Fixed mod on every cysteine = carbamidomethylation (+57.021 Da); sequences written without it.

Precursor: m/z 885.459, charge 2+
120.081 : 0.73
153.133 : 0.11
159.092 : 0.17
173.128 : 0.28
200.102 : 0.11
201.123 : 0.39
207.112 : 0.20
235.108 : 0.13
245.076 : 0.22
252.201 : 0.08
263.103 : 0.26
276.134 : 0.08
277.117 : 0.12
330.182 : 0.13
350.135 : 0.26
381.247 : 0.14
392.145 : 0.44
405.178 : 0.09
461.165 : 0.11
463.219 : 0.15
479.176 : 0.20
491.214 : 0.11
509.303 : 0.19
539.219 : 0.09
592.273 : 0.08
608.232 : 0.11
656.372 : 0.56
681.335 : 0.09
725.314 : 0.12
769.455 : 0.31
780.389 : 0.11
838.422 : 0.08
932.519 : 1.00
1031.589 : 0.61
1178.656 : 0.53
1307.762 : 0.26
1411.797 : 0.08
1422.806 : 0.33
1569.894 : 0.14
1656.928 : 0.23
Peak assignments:
120.081  imm(F)
153.133  y(1)
173.128  a(2)
201.123  b(2)
207.112  int. SF-CO
235.108  int. SF
245.076  int. DE
252.201  y(2)
263.103  int. FD
276.134  int. FQ
277.117  int. EF
330.182  b(3)-H2O
350.135  int. SFD
381.247  y(3)
392.145  int. FDE
405.178  int. FQE
463.219  b(4)
479.176  int. SFDE
491.214  int. DEFV
509.303  y(4)
539.219  int. FDEF
656.372  y(5)
769.455  y(6)
932.519  y(7)
1031.589  y(8)
1178.656  y(9)
Suggested sequence: ISFDEFVYIFQEVK[+6.0201] - high, 99%
Elemental formula: C80[13C]6H122N16O24 | Calculated mass: 1768.9019 Da | Matched intensity: 79% | Protein's organism: Homo sapiens | Precursor neutral mass: 1768.903 Da | Order taken from the database: I1-S2, F3-D4

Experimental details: Sample origin: Homo sapiens. The study asks how the E3 ligase adaptor ASB11 controls purinosome formation through ubiquitination of the purine synthesis enzyme PAICS. Cells overexpressing ASB11 (heavy SILAC) or an empty vector (light SILAC) were treated with MG132 and mixed, and ubiquitinated peptides were enriched to map ASB11 substrates. Conditions of this sample: material: kidney cells; treatment: proteasome inhibitor MG132; dose: 1 mM; time: 16 hours; medium: SILAC DMEM with 10% dialyzed fetal bovine serum; extract: K-ε-GG ubiquitin remnant peptide enrichment; method: SILAC (heavy Arg10/Lys6 vs light), Orbitrap Elite; silac mix: ASB11 overexpression (heavy) vs empty vector (light). Digest: trypsin. Fragmentation method: HCD.